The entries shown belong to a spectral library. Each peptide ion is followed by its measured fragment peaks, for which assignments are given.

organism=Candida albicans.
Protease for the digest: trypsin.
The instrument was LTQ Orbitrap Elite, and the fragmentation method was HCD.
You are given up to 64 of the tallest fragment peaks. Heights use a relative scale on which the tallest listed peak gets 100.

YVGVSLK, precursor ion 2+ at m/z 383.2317
(101.072,6), (102.056,4), (104.054,2), (107.050,1),
(110.072,11), (116.071,1), (119.050,4), (120.082,15),
(129.067,2), (129.103,24) (y1-H2O), (130.087,14) (y1-NH3), (136.076,100) (imm Y),
(143.118,1), (147.045,2), (147.113,27) (y1), (157.098,5) (int. VG),
(158.093,3), (169.134,1), (173.129,4) (int. SL-CO), (175.120,6),
(183.114,2) (int. SL-H2O), (190.124,2), (191.082,1), (195.089,2),
(197.129,10), (199.181,2), (201.124,4) (int. SL), (206.082,1),
(214.156,1), (215.140,4) (y4-NH3++), (225.124,2), (226.119,6) (int. GVS-H2O),
(229.119,4), (233.093,2), (235.145,34) (a2), (239.115,5),
(242.151,2), (242.188,2) (y2-H2O), (244.130,11) (int. GVS), (251.104,16),
(260.198,13) (y2), (263.140,3) (b2), (278.154,4), (285.135,1),
(294.182,2), (303.179,3), (311.209,2), (322.189,1),
(325.189,2), (329.220,2) (y3-H2O), (339.204,4), (347.230,11) (y3),
(353.183,3), (357.215,1) (int. GVSL), (371.231,3), (385.259,1),
(389.241,2), (402.179,3), (414.211,1), (446.299,1) (y4),
(488.310,4), (502.276,1), (503.323,22) (y5), (602.390,8) (y6)
Confidence: firm